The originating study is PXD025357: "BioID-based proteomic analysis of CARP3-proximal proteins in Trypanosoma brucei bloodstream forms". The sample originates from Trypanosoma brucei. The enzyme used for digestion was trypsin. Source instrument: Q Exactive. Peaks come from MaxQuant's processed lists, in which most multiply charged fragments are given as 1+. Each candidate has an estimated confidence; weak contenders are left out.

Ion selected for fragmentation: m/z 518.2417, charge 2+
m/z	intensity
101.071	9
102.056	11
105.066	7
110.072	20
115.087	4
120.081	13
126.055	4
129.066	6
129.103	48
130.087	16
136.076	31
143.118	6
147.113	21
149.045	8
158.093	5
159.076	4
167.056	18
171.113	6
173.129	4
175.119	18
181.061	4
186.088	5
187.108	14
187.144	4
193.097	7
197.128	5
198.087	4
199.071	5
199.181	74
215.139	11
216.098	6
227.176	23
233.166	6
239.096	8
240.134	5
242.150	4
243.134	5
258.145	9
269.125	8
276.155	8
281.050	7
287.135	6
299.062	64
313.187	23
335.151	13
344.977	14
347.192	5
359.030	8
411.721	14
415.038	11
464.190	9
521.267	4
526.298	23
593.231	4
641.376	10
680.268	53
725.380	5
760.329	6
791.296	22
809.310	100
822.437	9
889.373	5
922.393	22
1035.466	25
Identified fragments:
y1	175.119
y2	335.151
y3	464.190
y4	593.231
y5	680.268
y6	809.310
y7	922.393
b2	227.176
y1-17	158.093
y6-18	791.296
a2	199.181
immonium E	102.056
Matches:
  LLESEEC(+57.02)R | 99%
Mods: carbamidomethylation on C7
Precursor error: -1.4 ppm
Backbone bonds with an ion: 7 of 7
Measured neutral mass: 1034.469 Da
Residues the ladder does not order: none